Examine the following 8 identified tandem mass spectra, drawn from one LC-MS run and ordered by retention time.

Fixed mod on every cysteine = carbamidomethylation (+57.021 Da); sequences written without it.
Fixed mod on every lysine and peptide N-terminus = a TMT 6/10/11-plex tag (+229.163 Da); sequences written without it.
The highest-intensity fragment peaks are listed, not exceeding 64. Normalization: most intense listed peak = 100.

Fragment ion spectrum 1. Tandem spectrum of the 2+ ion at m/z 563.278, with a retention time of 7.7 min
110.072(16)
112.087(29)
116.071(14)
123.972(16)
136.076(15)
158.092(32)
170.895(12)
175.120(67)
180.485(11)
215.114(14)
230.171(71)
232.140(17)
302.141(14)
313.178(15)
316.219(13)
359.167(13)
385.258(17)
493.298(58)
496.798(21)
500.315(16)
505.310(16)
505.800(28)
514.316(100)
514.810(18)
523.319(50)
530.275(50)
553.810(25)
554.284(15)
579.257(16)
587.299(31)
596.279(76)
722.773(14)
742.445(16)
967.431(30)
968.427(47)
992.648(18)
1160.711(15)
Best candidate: GGADGYGSGR
Match confidence: probable
Modifications: only the fixed ones | Chemical formula: C43[13C]4H73N14[15N]O17 | Backbone bonds with an ion: 4 of 9 | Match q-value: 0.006
Matched peaks:
110.072(16) ?
112.087(29) imm R-17
116.071(14) ?
123.972(16) ?
136.076(15) imm Y
158.092(32) y1-17
170.895(12) ?
175.120(67) y1
180.485(11) ?
215.114(14) y2-17
230.171(71) intact tag
232.140(17) y2
302.141(14) ?
313.178(15) ?
316.219(13) a2
359.167(13) y4-17
385.258(17) ?
493.298(58) ?
496.798(21) ?
500.315(16) ?
505.310(16) ?
505.800(28) ?
514.316(100) ?
514.810(18) ?
523.319(50) ?
530.275(50) b4
553.810(25) ?
554.284(15) ?
579.257(16) y6-17
587.299(31) b5
596.279(76) y6
722.773(14) ?
742.445(16) ?
967.431(30) ?
968.427(47) ?
992.648(18) ?
1160.711(15) ?

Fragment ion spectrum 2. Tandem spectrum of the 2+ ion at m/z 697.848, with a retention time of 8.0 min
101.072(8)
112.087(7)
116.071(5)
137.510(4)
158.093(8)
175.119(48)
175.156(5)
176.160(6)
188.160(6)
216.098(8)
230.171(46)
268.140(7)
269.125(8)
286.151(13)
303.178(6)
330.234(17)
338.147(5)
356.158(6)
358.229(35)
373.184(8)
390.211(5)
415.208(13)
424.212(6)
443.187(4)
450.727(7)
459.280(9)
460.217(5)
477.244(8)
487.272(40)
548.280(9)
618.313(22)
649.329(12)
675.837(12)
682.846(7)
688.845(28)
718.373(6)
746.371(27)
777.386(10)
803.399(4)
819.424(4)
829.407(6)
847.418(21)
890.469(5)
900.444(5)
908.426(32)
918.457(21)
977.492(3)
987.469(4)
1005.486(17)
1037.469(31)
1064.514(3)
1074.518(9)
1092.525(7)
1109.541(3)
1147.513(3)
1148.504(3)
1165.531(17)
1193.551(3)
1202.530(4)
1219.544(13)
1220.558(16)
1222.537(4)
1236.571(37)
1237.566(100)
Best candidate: QEMQTASSQR
Match confidence: secure
Modifications: only the fixed ones | Chemical formula: C52[13C]4H96N17[15N]O21S | Backbone bonds with an ion: 9 of 9 | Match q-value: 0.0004
Matched peaks:
101.072(8) imm Q
112.087(7) imm R-17
116.071(5) ?
137.510(4) ?
158.093(8) y1-17
175.119(48) y1
175.156(5) ?
176.160(6) ?
188.160(6) ?
216.098(8) SQ internal
230.171(46) intact tag
268.140(7) ?
269.125(8) ?
286.151(13) y2-17
303.178(6) y2
330.234(17) a1
338.147(5) ?
356.158(6) ?
358.229(35) b1
373.184(8) y3-17
390.211(5) y3
415.208(13) ?
424.212(6) ?
443.187(4) ?
450.727(7) ?
459.280(9) a2
460.217(5) y4-17
477.244(8) y4
487.272(40) b2
548.280(9) y5
618.313(22) b3
649.329(12) y6
675.837(12) ?
682.846(7) ?
688.845(28) precursor-18^2
718.373(6) a4
746.371(27) b4
777.386(10) y7
803.399(4) ?
819.424(4) a5
829.407(6) b5-18
847.418(21) b5
890.469(5) ?
900.444(5) b6-18
908.426(32) y8
918.457(21) b6
977.492(3) a7
987.469(4) ?
1005.486(17) b7
1037.469(31) y9
1064.514(3) ?
1074.518(9) b8-18
1092.525(7) b8
1109.541(3) ?
1147.513(3) ?
1148.504(3) ?
1165.531(17) ?
1193.551(3) ?
1202.530(4) ?
1219.544(13) ?
1220.558(16) ?
1222.537(4) ?
1236.571(37) ?
1237.566(100) ?

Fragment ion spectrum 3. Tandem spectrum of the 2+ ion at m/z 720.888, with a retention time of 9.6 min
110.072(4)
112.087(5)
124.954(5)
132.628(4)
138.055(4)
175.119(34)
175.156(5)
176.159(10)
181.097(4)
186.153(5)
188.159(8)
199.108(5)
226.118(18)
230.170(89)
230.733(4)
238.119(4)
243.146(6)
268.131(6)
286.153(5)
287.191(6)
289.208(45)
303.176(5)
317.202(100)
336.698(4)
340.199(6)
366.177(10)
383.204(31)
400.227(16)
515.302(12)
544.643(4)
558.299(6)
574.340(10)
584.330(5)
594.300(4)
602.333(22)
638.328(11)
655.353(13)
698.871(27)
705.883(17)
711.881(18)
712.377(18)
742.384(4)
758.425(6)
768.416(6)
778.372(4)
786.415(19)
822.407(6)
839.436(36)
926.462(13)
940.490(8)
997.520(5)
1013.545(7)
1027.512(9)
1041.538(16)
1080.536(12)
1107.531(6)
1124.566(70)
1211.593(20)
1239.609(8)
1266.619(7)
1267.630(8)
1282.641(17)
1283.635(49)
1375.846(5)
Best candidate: SPTSPSPGTPQR
Match confidence: secure
Modifications: only the fixed ones | Chemical formula: C58[13C]4H102N17[15N]O21 | Backbone bonds with an ion: 11 of 11 | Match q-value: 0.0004
Matched peaks:
110.072(4) ?
112.087(5) imm R-17
124.954(5) ?
132.628(4) ?
138.055(4) ?
175.119(34) y1
175.156(5) ?
176.159(10) ?
181.097(4) PT-18 internal
186.153(5) ?
188.159(8) ?
199.108(5) PT internal
226.118(18) PQ internal
230.170(89) intact tag
230.733(4) ?
238.119(4) ?
243.146(6) ?
268.131(6) ?
286.153(5) y2-17
287.191(6) ?
289.208(45) a1
303.176(5) y2
317.202(100) b1
336.698(4) ?
340.199(6) ?
366.177(10) ?
383.204(31) y3-17
400.227(16) y3
515.302(12) b3
544.643(4) ?
558.299(6) y5
574.340(10) a4
584.330(5) ?
594.300(4) ?
602.333(22) b4
638.328(11) y6-17
655.353(13) y6
698.871(27) ?
705.883(17) ?
711.881(18) precursor-18^2
712.377(18) precursor-17^2
742.384(4) y7
758.425(6) a6
768.416(6) b6-18
778.372(4) ?
786.415(19) b6
822.407(6) y8-17
839.436(36) y8
926.462(13) y9
940.490(8) b8
997.520(5) ?
1013.545(7) a9
1027.512(9) y10
1041.538(16) b9
1080.536(12) ?
1107.531(6) y11-17
1124.566(70) y11
1211.593(20) ?
1239.609(8) ?
1266.619(7) ?
1267.630(8) ?
1282.641(17) ?
1283.635(49) ?
1375.846(5) ?

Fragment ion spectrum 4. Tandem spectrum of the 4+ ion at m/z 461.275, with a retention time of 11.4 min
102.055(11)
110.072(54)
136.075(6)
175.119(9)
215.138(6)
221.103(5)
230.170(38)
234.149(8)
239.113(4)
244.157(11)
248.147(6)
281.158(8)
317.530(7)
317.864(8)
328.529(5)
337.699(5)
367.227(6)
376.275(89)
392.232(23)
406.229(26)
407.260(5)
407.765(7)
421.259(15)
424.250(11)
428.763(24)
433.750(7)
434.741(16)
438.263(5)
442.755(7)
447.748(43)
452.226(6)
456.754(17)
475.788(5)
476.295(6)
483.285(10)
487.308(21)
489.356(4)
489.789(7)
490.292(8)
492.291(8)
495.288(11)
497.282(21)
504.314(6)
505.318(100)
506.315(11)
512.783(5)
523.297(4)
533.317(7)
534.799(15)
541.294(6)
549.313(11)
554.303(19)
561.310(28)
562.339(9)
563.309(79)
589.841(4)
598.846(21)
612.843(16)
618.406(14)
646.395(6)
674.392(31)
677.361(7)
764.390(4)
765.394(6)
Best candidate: GHHLHTVGGVIEK
Match confidence: secure
Modifications: only the fixed ones | Chemical formula: C77[13C]8H138N22[15N]2O21 | Backbone bonds with an ion: 10 of 12 | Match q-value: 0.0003
Matched peaks:
102.055(11) imm E
110.072(54) imm H
136.075(6) ?
175.119(9) ?
215.138(6) ?
221.103(5) HT-18 internal
230.170(38) intact tag
234.149(8) ?
239.113(4) HT internal
244.157(11) y2-18^2
248.147(6) ?
281.158(8) b3^2
317.530(7) ?
317.864(8) ?
328.529(5) ?
337.699(5) b4^2
367.227(6) ?
376.275(89) y1
392.232(23) ?
406.229(26) b5^2
407.260(5) ?
407.765(7) ?
421.259(15) ?
424.250(11) b2
428.763(24) ?
433.750(7) ?
434.741(16) ?
438.263(5) ?
442.755(7) ?
447.748(43) b6-18^2
452.226(6) ?
456.754(17) b6^2
475.788(5) ?
476.295(6) ?
483.285(10) ?
487.308(21) y2-18
489.356(4) ?
489.789(7) ?
490.292(8) ?
492.291(8) ?
495.288(11) ?
497.282(21) b7-18^2
504.314(6) ?
505.318(100) y2
506.315(11) ?
512.783(5) ?
523.297(4) ?
533.317(7) a3
534.799(15) b8^2
541.294(6) ?
549.313(11) ?
554.303(19) b9-18^2
561.310(28) b3
562.339(9) ?
563.309(79) b9^2
589.841(4) ?
598.846(21) ?
612.843(16) b10^2
618.406(14) y3
646.395(6) a4
674.392(31) b4
677.361(7) ?
764.390(4) ?
765.394(6) ?

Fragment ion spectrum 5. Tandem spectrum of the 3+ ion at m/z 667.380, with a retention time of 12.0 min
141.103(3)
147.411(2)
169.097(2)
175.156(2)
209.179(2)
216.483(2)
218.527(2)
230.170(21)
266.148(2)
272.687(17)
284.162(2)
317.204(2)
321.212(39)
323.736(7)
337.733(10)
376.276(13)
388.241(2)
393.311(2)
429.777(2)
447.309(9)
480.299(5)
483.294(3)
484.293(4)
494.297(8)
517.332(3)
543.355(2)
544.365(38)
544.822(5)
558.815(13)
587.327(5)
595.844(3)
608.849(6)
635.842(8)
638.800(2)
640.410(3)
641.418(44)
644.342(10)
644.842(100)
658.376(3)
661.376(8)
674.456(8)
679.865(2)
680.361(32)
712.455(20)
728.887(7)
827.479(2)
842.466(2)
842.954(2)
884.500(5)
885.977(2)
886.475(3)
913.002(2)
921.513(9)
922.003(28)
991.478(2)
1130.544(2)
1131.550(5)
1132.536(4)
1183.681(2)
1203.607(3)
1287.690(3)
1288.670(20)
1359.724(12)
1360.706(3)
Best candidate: SKPSEEGDAPPAK
Match confidence: secure
Modifications: only the fixed ones | Chemical formula: C79[13C]12H149N18[15N]3O28 | Backbone bonds with an ion: 11 of 12 | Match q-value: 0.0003
Matched peaks:
141.103(3) AP-28 internal
147.411(2) ?
169.097(2) AP internal
175.156(2) ?
209.179(2) ?
216.483(2) ?
218.527(2) ?
230.170(21) intact tag
266.148(2) APP internal
272.687(17) y3^2
284.162(2) ?
317.204(2) b1
321.212(39) y4^2
323.736(7) ?
337.733(10) b2^2
376.276(13) y1
388.241(2) ?
393.311(2) ?
429.777(2) b4^2
447.309(9) y2
480.299(5) ?
483.294(3) ?
484.293(4) ?
494.297(8) b5^2
517.332(3) ?
543.355(2) ?
544.365(38) y3
544.822(5) ?
558.815(13) b6^2
587.327(5) b7^2
595.844(3) ?
608.849(6) ?
635.842(8) b8-18^2
638.800(2) ?
640.410(3) ?
641.418(44) y4
644.342(10) ?
644.842(100) b8^2
658.376(3) ?
661.376(8) precursor-18^3
674.456(8) b2
679.865(2) ?
680.361(32) b9^2
712.455(20) y5
728.887(7) b10^2
827.479(2) y6
842.466(2) y12^2
842.954(2) ?
884.500(5) y7
885.977(2) ?
886.475(3) ?
913.002(2) ?
921.513(9) ?
922.003(28) ?
991.478(2) ?
1130.544(2) ?
1131.550(5) ?
1132.536(4) ?
1183.681(2) ?
1203.607(3) ?
1287.690(3) ?
1288.670(20) b8
1359.724(12) b9
1360.706(3) ?

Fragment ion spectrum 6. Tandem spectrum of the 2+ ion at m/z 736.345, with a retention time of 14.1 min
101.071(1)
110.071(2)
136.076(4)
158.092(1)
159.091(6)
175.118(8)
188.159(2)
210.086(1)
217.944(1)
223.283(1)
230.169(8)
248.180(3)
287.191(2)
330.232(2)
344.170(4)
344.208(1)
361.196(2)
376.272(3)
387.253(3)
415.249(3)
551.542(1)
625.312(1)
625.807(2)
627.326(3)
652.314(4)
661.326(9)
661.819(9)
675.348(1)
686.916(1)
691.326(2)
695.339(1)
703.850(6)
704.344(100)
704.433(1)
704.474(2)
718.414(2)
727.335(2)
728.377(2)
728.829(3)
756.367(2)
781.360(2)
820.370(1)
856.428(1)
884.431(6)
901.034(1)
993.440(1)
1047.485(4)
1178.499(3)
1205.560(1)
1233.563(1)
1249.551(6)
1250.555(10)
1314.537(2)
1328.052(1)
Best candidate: GQM(ox)EEQYWR
Match confidence: secure
Modifications: oxidation on M3 | Chemical formula: C61[13C]4H95N16[15N]O20S | Backbone bonds with an ion: 6 of 8 | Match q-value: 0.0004
Matched peaks:
101.071(1) imm Q
110.071(2) ?
136.076(4) imm Y
158.092(1) y1-17
159.091(6) imm W
175.118(8) y1
188.159(2) ?
210.086(1) ?
217.944(1) ?
223.283(1) ?
230.169(8) intact tag
248.180(3) ?
287.191(2) b1
330.232(2) ?
344.170(4) y2-17
344.208(1) ?
361.196(2) y2
376.272(3) ?
387.253(3) a2
415.249(3) b2
551.542(1) ?
625.312(1) ?
625.807(2) ?
627.326(3) b4-64
652.314(4) y4
661.326(9) ?
661.819(9) ?
675.348(1) ?
686.916(1) ?
691.326(2) b4
695.339(1) ?
703.850(6) ?
704.344(100) precursor-64^2
704.433(1) ?
704.474(2) ?
718.414(2) ?
727.335(2) precursor-18^2
728.377(2) ?
728.829(3) ?
756.367(2) b5-64
781.360(2) y5
820.370(1) b5
856.428(1) ?
884.431(6) b6-64
901.034(1) ?
993.440(1) y7-64
1047.485(4) b7-64
1178.499(3) ?
1205.560(1) ?
1233.563(1) b8-64
1249.551(6) ?
1250.555(10) ?
1314.537(2) ?
1328.052(1) ?

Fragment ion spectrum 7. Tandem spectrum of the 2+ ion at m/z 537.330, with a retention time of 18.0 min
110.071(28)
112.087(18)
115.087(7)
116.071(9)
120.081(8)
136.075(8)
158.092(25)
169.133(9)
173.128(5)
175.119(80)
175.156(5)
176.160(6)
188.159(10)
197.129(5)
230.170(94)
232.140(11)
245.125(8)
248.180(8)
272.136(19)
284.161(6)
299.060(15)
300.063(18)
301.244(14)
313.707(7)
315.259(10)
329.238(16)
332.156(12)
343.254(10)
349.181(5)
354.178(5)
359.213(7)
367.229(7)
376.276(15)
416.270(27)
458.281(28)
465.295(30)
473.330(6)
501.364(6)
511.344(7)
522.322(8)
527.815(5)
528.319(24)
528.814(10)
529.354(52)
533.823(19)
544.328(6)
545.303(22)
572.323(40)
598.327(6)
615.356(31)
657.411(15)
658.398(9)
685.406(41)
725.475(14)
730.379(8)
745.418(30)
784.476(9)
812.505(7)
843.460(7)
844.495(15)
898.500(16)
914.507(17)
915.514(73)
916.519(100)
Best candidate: VSIPVSSR
Match confidence: secure
Modifications: only the fixed ones | Chemical formula: C44[13C]4H85N12[15N]O14 | Backbone bonds with an ion: 6 of 7 | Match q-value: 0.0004
Matched peaks:
110.071(28) ?
112.087(18) imm R-17
115.087(7) ?
116.071(9) ?
120.081(8) ?
136.075(8) ?
158.092(25) y1-17
169.133(9) ?
173.128(5) ?
175.119(80) y1
175.156(5) ?
176.160(6) ?
188.159(10) ?
197.129(5) ?
230.170(94) intact tag
232.140(11) ?
245.125(8) y2-17
248.180(8) ?
272.136(19) ?
284.161(6) PVS internal
299.060(15) ?
300.063(18) ?
301.244(14) a1
313.707(7) ?
315.259(10) ?
329.238(16) b1
332.156(12) y3-17
343.254(10) ?
349.181(5) y3
354.178(5) ?
359.213(7) ?
367.229(7) ?
376.276(15) ?
416.270(27) b2
458.281(28) ?
465.295(30) ?
473.330(6) ?
501.364(6) a3
511.344(7) b3-18
522.322(8) ?
527.815(5) ?
528.319(24) precursor-18^2
528.814(10) precursor-17^2
529.354(52) b3
533.823(19) ?
544.328(6) ?
545.303(22) y5
572.323(40) ?
598.327(6) ?
615.356(31) ?
657.411(15) ?
658.398(9) ?
685.406(41) ?
725.475(14) b5
730.379(8) ?
745.418(30) y7
784.476(9) ?
812.505(7) b6
843.460(7) ?
844.495(15) ?
898.500(16) ?
914.507(17) ?
915.514(73) ?
916.519(100) ?

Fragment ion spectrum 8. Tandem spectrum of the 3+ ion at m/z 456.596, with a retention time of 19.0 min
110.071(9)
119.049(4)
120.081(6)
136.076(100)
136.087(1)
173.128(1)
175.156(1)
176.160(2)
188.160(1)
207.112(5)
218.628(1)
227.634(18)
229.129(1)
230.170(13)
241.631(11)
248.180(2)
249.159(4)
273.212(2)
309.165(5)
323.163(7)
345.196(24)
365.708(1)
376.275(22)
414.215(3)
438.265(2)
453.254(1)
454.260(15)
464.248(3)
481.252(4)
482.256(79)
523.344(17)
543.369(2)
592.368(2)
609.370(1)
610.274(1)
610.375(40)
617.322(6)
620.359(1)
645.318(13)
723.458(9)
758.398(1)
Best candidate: DHYLSFK
Match confidence: secure
Modifications: only the fixed ones | Chemical formula: C59[13C]8H100N12[15N]2O16 | Backbone bonds with an ion: 6 of 6 | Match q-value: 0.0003
Matched peaks:
110.071(9) imm H
119.049(4) ?
120.081(6) imm F
136.076(100) imm Y
136.087(1) ?
173.128(1) ?
175.156(1) ?
176.160(2) ?
188.160(1) ?
207.112(5) ?
218.628(1) ?
227.634(18) ?
229.129(1) ?
230.170(13) intact tag
241.631(11) b2^2
248.180(2) ?
249.159(4) ?
273.212(2) ?
309.165(5) ?
323.163(7) b3^2
345.196(24) b1
365.708(1) ?
376.275(22) y1
414.215(3) b5-18^2
438.265(2) ?
453.254(1) ?
454.260(15) a2
464.248(3) b2-18
481.252(4) ?
482.256(79) b2
523.344(17) y2
543.369(2) ?
592.368(2) y3-18
609.370(1) ?
610.274(1) ?
610.375(40) y3
617.322(6) a3
620.359(1) ?
645.318(13) b3
723.458(9) y4
758.398(1) b4

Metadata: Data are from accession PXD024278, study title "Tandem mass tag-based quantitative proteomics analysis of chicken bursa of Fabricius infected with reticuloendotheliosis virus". Sampled organism(s): Gallus gallus. Experimental condition: strain: specific-pathogen-free chicken; material: bursa of Fabricius; fraction: 5. Proteins were proteolysed with trypsin. The fragmentation method was HCD, and the measurements were made on Q Exactive Plus.